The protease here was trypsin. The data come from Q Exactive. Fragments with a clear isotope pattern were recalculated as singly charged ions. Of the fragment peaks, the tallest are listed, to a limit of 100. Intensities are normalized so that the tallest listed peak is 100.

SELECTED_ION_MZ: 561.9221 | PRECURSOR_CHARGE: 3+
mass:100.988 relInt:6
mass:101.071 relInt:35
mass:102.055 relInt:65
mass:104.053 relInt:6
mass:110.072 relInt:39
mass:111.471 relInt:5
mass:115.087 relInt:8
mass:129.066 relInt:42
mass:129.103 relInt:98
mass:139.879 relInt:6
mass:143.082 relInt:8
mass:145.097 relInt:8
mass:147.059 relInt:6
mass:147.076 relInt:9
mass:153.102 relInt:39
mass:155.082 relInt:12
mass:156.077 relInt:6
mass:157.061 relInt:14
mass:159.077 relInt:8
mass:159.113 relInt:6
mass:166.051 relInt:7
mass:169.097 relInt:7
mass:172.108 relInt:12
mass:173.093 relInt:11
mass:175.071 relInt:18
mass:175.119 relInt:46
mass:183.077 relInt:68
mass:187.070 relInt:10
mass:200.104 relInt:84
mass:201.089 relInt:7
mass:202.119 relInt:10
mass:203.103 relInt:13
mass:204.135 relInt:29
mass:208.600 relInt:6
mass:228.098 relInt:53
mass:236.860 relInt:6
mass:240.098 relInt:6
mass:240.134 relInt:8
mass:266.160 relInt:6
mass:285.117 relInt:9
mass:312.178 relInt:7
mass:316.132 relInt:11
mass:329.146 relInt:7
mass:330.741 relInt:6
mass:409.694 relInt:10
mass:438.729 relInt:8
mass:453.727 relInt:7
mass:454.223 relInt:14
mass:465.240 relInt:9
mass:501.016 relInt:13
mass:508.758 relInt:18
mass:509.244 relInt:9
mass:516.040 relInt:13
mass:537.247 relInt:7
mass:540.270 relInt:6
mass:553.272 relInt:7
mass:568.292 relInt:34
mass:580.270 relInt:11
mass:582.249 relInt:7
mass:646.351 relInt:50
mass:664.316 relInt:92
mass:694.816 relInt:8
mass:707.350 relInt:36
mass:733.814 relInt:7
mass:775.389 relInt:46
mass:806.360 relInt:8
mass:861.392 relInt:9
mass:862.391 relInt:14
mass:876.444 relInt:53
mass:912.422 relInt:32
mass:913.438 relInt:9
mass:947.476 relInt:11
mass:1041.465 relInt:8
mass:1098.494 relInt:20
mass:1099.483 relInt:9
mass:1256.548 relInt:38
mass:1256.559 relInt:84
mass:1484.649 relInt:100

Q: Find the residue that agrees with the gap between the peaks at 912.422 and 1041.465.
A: A residue mass of 129.043, that of glutamate (E), matches the observed gap of 129.043.

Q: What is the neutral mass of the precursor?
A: M = (m/z − 1.00728) × 3 = 1682.744 Da.

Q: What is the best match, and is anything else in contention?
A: AQPMSAGESQEGAQHR
How sure: firm, 99%

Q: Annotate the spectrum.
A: Q immonium 101.071 | E immonium 102.055 | M immonium 104.053 | H immonium 110.072 | a2 172.108 | y1 175.119 | b2-NH3 183.077 | b2 200.104 | y2 312.178 | internal PMS 316.132 | y5 568.292 | y14-H2O(2+) 733.814 | y8 912.422 | y9 1041.465 | y10 1098.494 | y12 1256.559 | y14 1484.649

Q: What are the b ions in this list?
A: b2.

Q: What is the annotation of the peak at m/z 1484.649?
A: The signal at m/z 1484.649 corresponds to y14, namely the last 14 residues (PMSAGESQEGAQHR), charge 1+.